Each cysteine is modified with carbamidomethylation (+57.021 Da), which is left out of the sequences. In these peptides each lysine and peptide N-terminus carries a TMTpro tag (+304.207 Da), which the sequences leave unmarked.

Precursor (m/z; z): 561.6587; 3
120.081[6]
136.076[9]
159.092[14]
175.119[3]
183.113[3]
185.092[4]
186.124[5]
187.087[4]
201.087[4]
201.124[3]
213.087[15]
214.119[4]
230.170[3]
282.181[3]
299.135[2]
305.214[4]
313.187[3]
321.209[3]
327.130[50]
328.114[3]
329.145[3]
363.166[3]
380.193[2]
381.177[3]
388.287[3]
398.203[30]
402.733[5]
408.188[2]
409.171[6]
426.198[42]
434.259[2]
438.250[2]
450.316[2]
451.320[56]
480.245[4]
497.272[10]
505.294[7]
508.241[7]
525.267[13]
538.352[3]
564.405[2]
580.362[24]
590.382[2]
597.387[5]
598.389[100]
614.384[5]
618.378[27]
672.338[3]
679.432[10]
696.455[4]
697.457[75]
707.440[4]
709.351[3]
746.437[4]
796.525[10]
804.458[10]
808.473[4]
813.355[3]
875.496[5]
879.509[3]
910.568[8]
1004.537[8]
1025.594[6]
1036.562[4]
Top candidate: EAIWAEVEK - firm
Bond coverage: 8 of 8 | Source protein: Protein DOP1B (Dop1b, Q3UHQ6) | Protein positions: 1063-1071 | Taxon: Mus musculus | Precursor neutral mass: 1681.954 Da
Matched peaks: {"159.09": "immonium W", "305.21": "whole tag", "434.26": "b1", "451.32": "y1", "505.29": "b2", "580.36": "y2", "590.38": "a3", "618.38": "b3", "679.43": "y3", "804.46": "b4", "808.47": "y4", "875.50": "b5", "879.51": "y5", "1004.54": "b6"}

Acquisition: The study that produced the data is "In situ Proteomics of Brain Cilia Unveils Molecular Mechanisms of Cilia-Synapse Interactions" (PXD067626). Organism of origin: Mus musculus. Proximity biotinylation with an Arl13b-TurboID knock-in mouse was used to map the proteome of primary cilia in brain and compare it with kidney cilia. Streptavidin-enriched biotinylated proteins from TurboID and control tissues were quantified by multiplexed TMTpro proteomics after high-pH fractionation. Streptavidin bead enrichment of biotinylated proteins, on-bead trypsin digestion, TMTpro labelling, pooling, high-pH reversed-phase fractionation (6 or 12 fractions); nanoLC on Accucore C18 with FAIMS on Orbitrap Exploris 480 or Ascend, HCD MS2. Sample details: extract: streptavidin-enriched biotinylated proteins; fraction: fraction 5. The proteins were cleaved with trypsin. Spectra were acquired by HCD fragmentation.